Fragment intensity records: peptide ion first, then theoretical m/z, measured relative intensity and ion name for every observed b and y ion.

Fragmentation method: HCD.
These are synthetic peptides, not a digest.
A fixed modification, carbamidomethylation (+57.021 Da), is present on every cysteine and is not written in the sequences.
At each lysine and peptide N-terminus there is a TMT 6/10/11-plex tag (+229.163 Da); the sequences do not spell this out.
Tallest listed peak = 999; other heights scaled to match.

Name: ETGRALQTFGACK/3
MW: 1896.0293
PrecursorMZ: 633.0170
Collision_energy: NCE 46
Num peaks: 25
268.657 80 y2(2+)
337.195 440 b4(2+)
359.213 779 b1
372.714 60 b5(2+)
376.276 839 y1
460.260 340 b2
493.285 140 b7(2+)
517.282 380 b3
536.306 839 y2
543.809 60 b8(2+)
607.344 300 y3
617.343 120 b9(2+)
645.854 260 b10(2+)
664.365 999 y4
673.383 200 b4
681.372 80 b11(2+)
719.395 60 y11(2+)
744.420 140 b5
769.919 120 y12(2+)
811.433 539 y5
857.504 200 b6
912.481 360 y6
985.563 60 b7
1040.540 120 y7
1290.700 140 b10

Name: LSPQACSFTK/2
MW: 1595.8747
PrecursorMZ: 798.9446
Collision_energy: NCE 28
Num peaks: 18
343.254 749 b1
376.276 270 y1
430.286 999 b2
477.323 200 y2
584.305 180 y8(2+)
624.392 100 y3
627.821 140 y9(2+)
655.398 130 b4
711.424 190 y4
726.435 130 b5
871.455 200 y5
886.465 70 b6
942.492 150 y6
973.497 40 b7
1070.550 50 y7
1120.566 40 b8
1167.603 460 y8
1254.635 300 y9

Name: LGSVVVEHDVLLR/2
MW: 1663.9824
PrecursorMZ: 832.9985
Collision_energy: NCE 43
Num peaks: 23
175.119 779 y1
288.203 100 y2
343.254 340 b1
400.276 190 b2
401.287 130 y3
487.308 569 b3
500.355 999 y4
525.811 130 b8(2+)
583.324 709 b9(2+)
586.376 609 b4
615.382 130 y5
632.859 120 b10(2+)
633.364 40 y11(2+)
685.445 739 b5
752.441 280 y6
784.513 400 b6
881.484 50 y7
913.556 440 b7
980.552 70 y8
1079.621 90 y9
1165.641 80 b9
1178.689 50 y10
1322.743 140 y12

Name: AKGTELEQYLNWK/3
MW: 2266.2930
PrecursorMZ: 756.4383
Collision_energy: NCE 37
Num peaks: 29
301.207 40 b1
329.736 20 b2(2+)
376.276 340 y1
408.771 50 b4(2+)
473.292 340 b5(2+)
529.834 190 b6(2+)
562.355 300 y2
594.355 539 b7(2+)
658.385 999 b8(2+)
676.398 500 y3
739.916 460 b9(2+)
789.482 300 y4
796.458 160 b10(2+)
816.534 10 b4
853.480 130 b11(2+)
945.577 80 b5
952.545 190 y5
984.054 10 y12(2+)
1058.661 50 b6
1080.604 80 y6
1187.704 130 b7
1209.646 50 y7
1315.762 80 b8
1322.731 40 y8
1451.773 10 y9
1478.826 30 b9
1591.910 20 b10
1609.842 10 y11
1705.953 10 b11

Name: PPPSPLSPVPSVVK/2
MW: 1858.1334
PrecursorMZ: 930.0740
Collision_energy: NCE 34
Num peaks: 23
327.223 200 b1
376.276 879 y1
424.276 90 b2
475.344 330 y2
574.413 100 y3
608.361 470 b4
626.397 20 y10(2+)
718.440 30 y12(2+)
758.497 999 y5
766.966 320 y13(2+)
818.497 180 b6
857.566 40 y6
905.529 360 b7
954.619 370 y7
1041.651 180 y8
1101.651 310 b9
1251.787 230 y10
1285.735 30 b11
1338.819 60 y11
1384.804 50 b12
1435.872 100 y12
1483.872 60 b13
1532.925 230 y13

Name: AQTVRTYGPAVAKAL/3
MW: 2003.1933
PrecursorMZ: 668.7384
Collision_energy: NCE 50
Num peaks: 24
132.102 80 y1
301.207 789 b1
393.245 130 b5(2+)
401.273 190 y6(2+)
429.266 829 b2
443.769 40 b6(2+)
525.301 30 b7(2+)
530.314 999 b3
553.811 80 b8(2+)
560.397 200 y3
602.338 140 b9(2+)
629.382 430 b4
631.434 300 y4
637.856 180 b10(2+)
687.391 80 b11(2+)
730.502 80 y5
785.483 40 b5
801.540 40 y6
852.504 40 y14(2+)
955.614 30 y8
1106.616 30 b8
1203.668 30 b9
1274.705 30 b10
1373.774 30 b11

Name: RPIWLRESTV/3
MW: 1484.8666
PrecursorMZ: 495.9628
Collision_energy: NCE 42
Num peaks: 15
118.086 790 y1
193.639 697 b1(2+)
219.134 395 y2
298.708 163 b3(2+)
386.271 372 b1
391.747 720 b4(2+)
448.289 999 b5(2+)
483.324 349 b2
591.310 232 y5
704.394 604 y6
782.487 163 b4
890.473 651 y7
895.572 186 b5
1003.557 139 y8
1100.610 395 y9

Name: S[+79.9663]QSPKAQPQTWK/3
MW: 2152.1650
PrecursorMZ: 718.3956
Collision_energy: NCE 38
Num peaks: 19
376.276 559 y1
396.234 30 y4(2+)
397.169 170 b1
444.761 90 y5(2+)
533.789 90 b5(2+)
562.355 380 y2
569.307 130 b6(2+)
612.259 40 b3
633.336 460 b7(2+)
663.403 380 y3
722.937 40 y8(2+)
745.892 50 b9(2+)
771.464 519 y9(2+)
791.461 100 y4
814.980 160 y10(2+)
879.009 110 y11(2+)
888.514 999 y5
1016.573 80 y6
1087.610 80 y7

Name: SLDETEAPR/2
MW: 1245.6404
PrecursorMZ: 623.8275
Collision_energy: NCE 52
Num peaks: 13
175.119 829 y1
272.172 420 y2
317.202 509 b1
343.209 430 y3
430.286 230 b2
472.251 60 y4
545.313 999 b3
573.299 120 y5
674.356 400 b4
702.342 140 y6
775.404 150 b5
817.369 20 y7
904.446 50 b6

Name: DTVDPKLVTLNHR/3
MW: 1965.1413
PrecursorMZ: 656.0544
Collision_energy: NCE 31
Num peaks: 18
175.119 60 y1
345.197 20 b1
446.245 10 b2
545.313 10 b3
557.829 20 b6(2+)
614.371 10 b7(2+)
640.353 20 y5
653.911 999 y9(2+)
660.340 430 b4
663.905 20 b8(2+)
711.425 10 y10(2+)
714.429 10 b9(2+)
739.421 10 y6
770.971 10 b10(2+)
811.483 20 y12(2+)
827.993 40 b11(2+)
852.505 10 y7
896.522 40 b12(2+)

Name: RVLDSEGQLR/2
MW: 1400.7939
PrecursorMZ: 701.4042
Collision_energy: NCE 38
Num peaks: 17
175.119 739 y1
288.203 70 y2
386.271 280 b1
465.266 70 b6(2+)
473.283 400 y4
557.806 310 b8(2+)
598.424 70 b3
614.348 130 b9(2+)
689.358 999 y6
713.451 809 b4
800.483 40 b5
804.385 120 y7
917.469 90 y8
929.525 110 b6
986.547 50 b7
1016.537 240 y9
1114.605 80 b8

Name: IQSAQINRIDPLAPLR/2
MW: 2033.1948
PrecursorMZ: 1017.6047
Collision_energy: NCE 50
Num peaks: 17
175.119 909 y1
288.203 50 y2
343.254 779 b1
385.256 270 y3
456.293 140 y4
471.313 779 b2
558.345 579 b3
569.377 30 y5
570.838 30 b8(2+)
629.382 549 b4
666.430 999 y6
684.893 30 b10(2+)
757.441 729 b5
870.525 140 b6
984.568 170 b7
1140.669 70 b8
1368.780 30 b10

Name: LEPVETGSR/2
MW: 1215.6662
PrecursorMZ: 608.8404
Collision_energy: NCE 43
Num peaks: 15
175.119 529 y1
262.151 60 y2
319.172 120 y3
343.254 629 b1
420.220 609 y4
472.297 999 b2
549.263 70 y5
569.350 220 b3
648.331 40 y6
668.418 250 b4
745.384 629 y7
797.461 160 b5
874.427 120 y8
898.508 20 b6
955.530 20 b7

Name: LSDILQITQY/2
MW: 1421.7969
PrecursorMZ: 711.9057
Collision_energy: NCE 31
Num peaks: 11
182.081 30 y1
310.140 80 y2
343.254 20 b1
411.187 60 y3
430.286 10 b2
545.313 220 b3
658.397 649 b4
771.481 589 b5
899.540 999 b6
1012.624 290 b7
1113.672 130 b8